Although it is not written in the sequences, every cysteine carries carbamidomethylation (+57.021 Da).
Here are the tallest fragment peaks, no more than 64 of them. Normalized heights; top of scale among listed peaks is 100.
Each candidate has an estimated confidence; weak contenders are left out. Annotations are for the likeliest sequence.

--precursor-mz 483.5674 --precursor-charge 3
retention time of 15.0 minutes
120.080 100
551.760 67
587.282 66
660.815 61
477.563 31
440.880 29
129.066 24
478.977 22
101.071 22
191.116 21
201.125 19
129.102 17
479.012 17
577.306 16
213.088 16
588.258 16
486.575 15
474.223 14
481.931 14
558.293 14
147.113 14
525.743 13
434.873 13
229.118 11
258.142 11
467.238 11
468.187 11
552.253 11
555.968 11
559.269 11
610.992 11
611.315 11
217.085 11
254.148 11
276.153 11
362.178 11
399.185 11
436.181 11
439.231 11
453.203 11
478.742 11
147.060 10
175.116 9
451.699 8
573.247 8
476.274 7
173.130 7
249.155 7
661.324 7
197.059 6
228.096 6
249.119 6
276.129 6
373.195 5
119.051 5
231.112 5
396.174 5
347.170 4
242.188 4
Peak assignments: no assignments
Candidates: no reliable match
Observed mass: 1447.680 Da

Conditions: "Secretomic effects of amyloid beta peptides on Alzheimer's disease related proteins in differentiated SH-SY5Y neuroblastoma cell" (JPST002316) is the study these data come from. Sampled organism(s): Homo sapiens. Recorded for this sample: strain: SH-SY5Y; material: culture medium (secretome); differentiation: retinoic acid and BDNF; dose: 100 µg/mL; medium: DMEM with 10% FBS; method: nanoLC ZenoTOF 7600 DDA. Peptides were generated by digestion with trypsin. Fragmentation type: HCD.